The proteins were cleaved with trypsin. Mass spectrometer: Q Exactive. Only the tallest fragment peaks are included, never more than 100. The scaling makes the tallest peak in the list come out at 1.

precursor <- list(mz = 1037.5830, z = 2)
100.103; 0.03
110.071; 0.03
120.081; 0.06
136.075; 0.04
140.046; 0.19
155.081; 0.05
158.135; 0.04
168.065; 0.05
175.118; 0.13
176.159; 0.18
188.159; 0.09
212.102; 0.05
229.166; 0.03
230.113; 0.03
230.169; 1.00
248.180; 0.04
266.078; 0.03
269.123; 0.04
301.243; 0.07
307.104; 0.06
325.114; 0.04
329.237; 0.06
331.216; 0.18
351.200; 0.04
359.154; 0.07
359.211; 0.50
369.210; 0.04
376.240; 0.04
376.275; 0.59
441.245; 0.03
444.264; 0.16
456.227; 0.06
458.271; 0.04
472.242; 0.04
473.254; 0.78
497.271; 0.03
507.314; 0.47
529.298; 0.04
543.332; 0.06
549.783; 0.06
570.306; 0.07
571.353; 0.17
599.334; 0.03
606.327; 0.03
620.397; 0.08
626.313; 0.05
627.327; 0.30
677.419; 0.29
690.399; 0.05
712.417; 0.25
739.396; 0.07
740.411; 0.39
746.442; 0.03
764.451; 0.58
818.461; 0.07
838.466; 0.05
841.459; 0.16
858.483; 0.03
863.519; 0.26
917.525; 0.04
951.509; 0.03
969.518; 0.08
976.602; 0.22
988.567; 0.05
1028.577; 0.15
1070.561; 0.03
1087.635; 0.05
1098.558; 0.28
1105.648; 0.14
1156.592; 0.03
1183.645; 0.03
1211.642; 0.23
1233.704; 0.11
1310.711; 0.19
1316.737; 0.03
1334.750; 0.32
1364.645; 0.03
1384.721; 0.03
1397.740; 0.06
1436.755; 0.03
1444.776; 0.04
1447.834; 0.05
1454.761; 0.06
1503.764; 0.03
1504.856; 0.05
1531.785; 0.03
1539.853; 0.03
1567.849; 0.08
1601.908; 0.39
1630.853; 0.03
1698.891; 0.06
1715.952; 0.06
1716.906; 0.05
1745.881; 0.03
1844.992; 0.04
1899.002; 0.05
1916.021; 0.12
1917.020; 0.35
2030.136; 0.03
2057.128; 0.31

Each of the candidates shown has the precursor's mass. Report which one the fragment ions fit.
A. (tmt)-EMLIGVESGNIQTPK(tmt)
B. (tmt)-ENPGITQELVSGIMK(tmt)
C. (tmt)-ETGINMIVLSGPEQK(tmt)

B - (tmt)-ENPGITQELVSGIMK(tmt).

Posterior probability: 0.99
Interpreted peaks:
376.275	y1
507.314	y2
620.397	y3
677.419	y4
764.451	y5
863.519	y6
976.602	y7
1105.648	y8
1233.704	y9
1334.750	y10
1447.834	y11
1504.856	y12
1601.908	y13
1715.952	y14
858.483	y14(2+)
359.211	b1
473.254	b2
570.306	b3
627.327	b4
740.411	b5
841.459	b6
969.518	b7
1098.558	b8
1211.642	b9
1310.711	b10
1397.740	b11
1454.761	b12
1567.849	b13
1698.891	b14
746.442	y5-18
1087.635	y8-18
1316.737	y10-18
456.227	b2-17
951.509	b7-18
1436.755	b12-18
331.216	a1
599.334	a4
712.417	a5
1070.561	a8
1183.645	a9
1539.853	a13
1028.577	parent-18(2+)
155.081	internal PG
212.102	internal NP
230.113	internal TQ
269.123	internal NPG
359.154	internal TQE
369.210	internal PGIT
472.242	internal ITQE
497.271	internal PGITQ
626.313	internal PGITQE
230.169	whole tag